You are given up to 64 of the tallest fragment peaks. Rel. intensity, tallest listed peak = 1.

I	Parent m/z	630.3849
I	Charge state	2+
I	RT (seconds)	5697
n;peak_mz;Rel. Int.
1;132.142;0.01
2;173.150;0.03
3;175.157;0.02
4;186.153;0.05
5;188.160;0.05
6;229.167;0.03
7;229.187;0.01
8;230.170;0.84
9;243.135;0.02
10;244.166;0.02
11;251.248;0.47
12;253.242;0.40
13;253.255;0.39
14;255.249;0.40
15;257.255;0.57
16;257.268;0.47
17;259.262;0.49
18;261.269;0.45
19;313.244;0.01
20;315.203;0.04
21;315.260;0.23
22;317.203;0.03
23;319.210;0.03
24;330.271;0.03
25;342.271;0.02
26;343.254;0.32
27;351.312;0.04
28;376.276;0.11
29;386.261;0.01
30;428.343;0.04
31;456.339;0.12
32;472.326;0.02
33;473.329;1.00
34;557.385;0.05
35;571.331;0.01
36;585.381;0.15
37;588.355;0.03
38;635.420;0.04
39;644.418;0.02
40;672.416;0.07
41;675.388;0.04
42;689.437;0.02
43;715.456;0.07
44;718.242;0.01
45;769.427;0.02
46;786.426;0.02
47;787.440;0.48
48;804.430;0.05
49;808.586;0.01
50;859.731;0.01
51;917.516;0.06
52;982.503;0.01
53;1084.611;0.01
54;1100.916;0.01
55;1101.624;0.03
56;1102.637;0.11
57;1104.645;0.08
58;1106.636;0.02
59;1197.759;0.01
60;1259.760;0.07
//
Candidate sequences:
  (tmt)-LLESDPK(tmt) | 0.99
Modifications: a TMT 6/10/11-plex tag on the N-terminus and a TMT 6/10/11-plex tag on K7; Error: +1.1 ppm; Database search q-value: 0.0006
Peak identities: y2 = 473.329; intact tag = 230.170; b5 = 787.440; b1 = 343.254; a1 = 315.260; b3 = 585.381; b2 = 456.339; y1 = 376.276; precursor = 1259.760; b4 = 672.416; y6 = 917.516; a3 = 557.385; y5 = 804.430; y4 = 675.388; a2 = 428.343; y3 = 588.355; a4 = 644.418; b5-H2O = 769.427; y5-H2O = 786.426; y3-NH3 = 571.331

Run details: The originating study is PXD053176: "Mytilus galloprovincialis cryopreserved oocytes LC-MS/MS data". The analysed material came from Mytilus galloprovincialis. The study tests how two cryoprotectants, dimethyl sulfoxide and ethylene glycol, affect Mediterranean mussel oocytes, either alone with flash freezing or followed by monitored slow freezing, against seawater controls. Oocytes from four females were split into five treatments. The 20 samples were TMT-labelled and pooled, so each run holds a mix of conditions. The sample: material: oocytes; multiplexed conditions: seawater control, DMSO 1.5 M, ethylene glycol 1.5 M, each cryoprotectant with flash freezing or monitored slow freezing; fraction: 4. Peptides were generated by digestion with trypsin. Mass spectrometer: LTQ Orbitrap Elite.